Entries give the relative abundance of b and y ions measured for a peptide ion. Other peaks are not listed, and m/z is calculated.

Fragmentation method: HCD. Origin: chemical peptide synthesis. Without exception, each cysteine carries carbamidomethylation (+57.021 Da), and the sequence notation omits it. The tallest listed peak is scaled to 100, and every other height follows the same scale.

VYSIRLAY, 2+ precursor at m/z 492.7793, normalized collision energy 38
182.0812,6 = y1
253.1183,2 = y2
263.1390,5 = b2
350.1711,1 = b3
522.3035,5 = y4
619.3562,4 = b5
635.3875,9 = y5
722.4196,100 = y6
885.4828,37 = y7

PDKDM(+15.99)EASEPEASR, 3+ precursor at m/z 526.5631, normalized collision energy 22
262.1510,2 = y2
280.1454,76 = y5^2
333.1881,5 = y3
344.6667,2 = y6^2
366.6471,4 = b6^2
402.1656,23 = b7^2
445.6816,10 = b8^2
456.2089,1 = b4
462.2307,5 = y4
510.2029,74 = b9^2
558.7293,4 = b10^2
559.2834,100 = y5
561.7402,2 = y10^2
623.2506,3 = b11^2
683.3012,3 = y12^2
688.3260,8 = y6
732.2869,3 = b6
740.8146,7 = y13^2
775.3581,20 = y7
803.3240,6 = b7
846.3952,1 = y8
890.3560,5 = b8
1019.3986,24 = b9

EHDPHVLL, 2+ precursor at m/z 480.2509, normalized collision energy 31
132.1019,12 = y1
245.1860,45 = y2
267.1088,33 = b2
308.6273,100 = b5^2
358.1616,41 = b6^2
382.1357,52 = b3
414.7036,13 = b7^2
578.3661,20 = y5
616.2474,88 = b5
715.3158,26 = b6

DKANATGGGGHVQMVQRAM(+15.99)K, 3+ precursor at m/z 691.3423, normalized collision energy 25
244.1292,33 = b2
483.7230,17 = b11^2
597.2865,17 = b13^2
736.3665,33 = y14^2
786.8903,67 = y15^2
822.4089,50 = y16^2
879.4304,67 = y17^2
914.9489,100 = y18^2

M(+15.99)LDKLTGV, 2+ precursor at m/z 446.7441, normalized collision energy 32
118.0863,67 = y1
175.1077,100 = y2
261.1267,29 = b2
276.1554,23 = y3
376.1537,19 = b3
388.2046,3 = b7^2
389.2395,7 = y4
504.2487,12 = b4
517.3344,20 = y5
617.3327,20 = b5
632.3614,73 = y6
718.3804,13 = b6
745.4454,20 = y7
775.4019,12 = b7

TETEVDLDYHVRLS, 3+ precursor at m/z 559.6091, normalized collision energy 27
106.0499,2 = y1
110.0706,1 = imm H
219.1339,4 = y2
231.0975,58 = b2
306.1848,4 = y5^2
332.1452,4 = b3
375.2350,9 = y3
387.7165,14 = y6^2
461.1878,2 = b4
474.3035,9 = y4
501.7720,12 = y8^2
559.2855,42 = y9^2
608.8196,34 = y10^2
611.3624,9 = y5
673.3409,20 = y11^2
723.8648,100 = y12^2
774.4257,9 = y6
788.3672,7 = b7
889.4526,10 = y7
1002.5367,4 = y8
1117.5636,8 = y9
1216.6321,4 = y10

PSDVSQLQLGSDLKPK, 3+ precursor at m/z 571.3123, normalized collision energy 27
147.1128,4 = y1
185.0921,6 = b2
243.1759,4 = y4^2
244.1656,24 = y2
300.1190,10 = b3
344.2054,4 = y6^2
372.2605,6 = y3
372.7162,8 = y7^2
399.1874,22 = b4
429.2582,18 = y8^2
485.3446,12 = y4
486.2195,10 = b5
493.2875,8 = y9^2
549.8295,8 = y10^2
600.3715,8 = y5
614.2780,70 = b6
657.3748,10 = y12^2
687.4036,18 = y6
706.9090,6 = y13^2
727.3621,26 = b7
744.4250,100 = y7
764.4225,16 = y14^2
807.9385,28 = y15^2
855.4207,30 = b8
857.5091,60 = y8
985.5677,14 = y9
1098.6517,2 = y10
1227.5852,2 = b12